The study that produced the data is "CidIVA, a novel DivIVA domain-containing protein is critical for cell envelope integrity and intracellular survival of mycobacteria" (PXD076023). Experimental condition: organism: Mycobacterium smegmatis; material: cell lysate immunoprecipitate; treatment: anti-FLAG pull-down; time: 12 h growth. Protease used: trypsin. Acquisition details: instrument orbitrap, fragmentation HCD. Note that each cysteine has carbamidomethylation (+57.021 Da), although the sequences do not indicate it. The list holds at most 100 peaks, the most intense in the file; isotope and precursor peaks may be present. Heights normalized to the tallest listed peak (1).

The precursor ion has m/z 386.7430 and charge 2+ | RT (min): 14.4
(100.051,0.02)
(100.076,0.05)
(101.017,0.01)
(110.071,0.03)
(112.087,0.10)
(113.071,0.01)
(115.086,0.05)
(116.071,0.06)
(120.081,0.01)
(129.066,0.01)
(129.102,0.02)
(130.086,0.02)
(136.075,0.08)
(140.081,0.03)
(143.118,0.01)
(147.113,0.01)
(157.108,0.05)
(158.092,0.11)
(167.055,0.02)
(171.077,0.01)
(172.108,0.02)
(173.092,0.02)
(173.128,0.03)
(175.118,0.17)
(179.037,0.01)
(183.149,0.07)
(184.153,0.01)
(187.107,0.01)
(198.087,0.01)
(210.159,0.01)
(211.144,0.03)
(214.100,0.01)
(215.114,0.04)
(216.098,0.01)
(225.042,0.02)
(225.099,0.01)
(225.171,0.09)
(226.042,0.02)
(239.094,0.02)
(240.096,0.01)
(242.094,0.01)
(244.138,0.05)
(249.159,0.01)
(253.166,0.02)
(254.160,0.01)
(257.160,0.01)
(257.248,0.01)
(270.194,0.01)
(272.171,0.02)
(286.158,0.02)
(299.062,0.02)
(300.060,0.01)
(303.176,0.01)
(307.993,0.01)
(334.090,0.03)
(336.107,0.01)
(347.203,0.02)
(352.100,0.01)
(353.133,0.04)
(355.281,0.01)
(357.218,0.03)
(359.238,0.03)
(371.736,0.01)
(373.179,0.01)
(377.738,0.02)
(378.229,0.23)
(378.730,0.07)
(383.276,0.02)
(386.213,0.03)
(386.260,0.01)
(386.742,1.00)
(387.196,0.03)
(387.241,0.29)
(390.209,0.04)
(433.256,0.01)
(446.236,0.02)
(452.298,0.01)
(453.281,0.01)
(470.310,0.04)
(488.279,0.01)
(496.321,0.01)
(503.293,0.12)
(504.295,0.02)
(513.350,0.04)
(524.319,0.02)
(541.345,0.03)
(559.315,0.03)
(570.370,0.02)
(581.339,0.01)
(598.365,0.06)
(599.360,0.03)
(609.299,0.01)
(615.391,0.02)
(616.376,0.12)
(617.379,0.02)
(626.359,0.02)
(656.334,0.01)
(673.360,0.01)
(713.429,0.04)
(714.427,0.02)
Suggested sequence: RILSAGR
Confidence: 0.99
Modifications: none; Chemical formula: C32H61N13O9; Calculated monoisotopic mass: 771.4715 Da; Error: -0.1 ppm; Bond coverage: 6 of 6; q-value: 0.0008; Order not shown by the fragments: none
Ion assignments: immonium R-NH3 at 112.087 | internal-AG at 129.066 | y1-H2O at 157.108 | y1-NH3 at 158.092 | y1 at 175.118 | internal-SAG-H2O at 198.087 | y2-NH3 at 215.114 | internal-SAG at 216.098 | b2-NH3 at 253.166 | b2 at 270.194 | y3 at 303.176 | a3 at 355.281 | y4-NH3 at 373.179 | precursor-H2O^2+ at 377.738 | precursor-NH3^2+ at 378.229 | precursor-NH3^2+ M+1 at 378.730 | b3 at 383.276 | precursor^2+ at 386.742 | precursor^2+ M+1 at 387.241 | y4 at 390.209 | b4-H2O at 452.298 | b4-NH3 at 453.281 | b4 at 470.310 | y5 at 503.293 | y5 M+1 at 504.295 | a5 at 513.350 | b5-NH3 at 524.319 | b5 at 541.345 | a6 at 570.370 | b6-NH3 at 581.339 | b6 at 598.365 | y6 at 616.376 | y6 M+1 at 617.379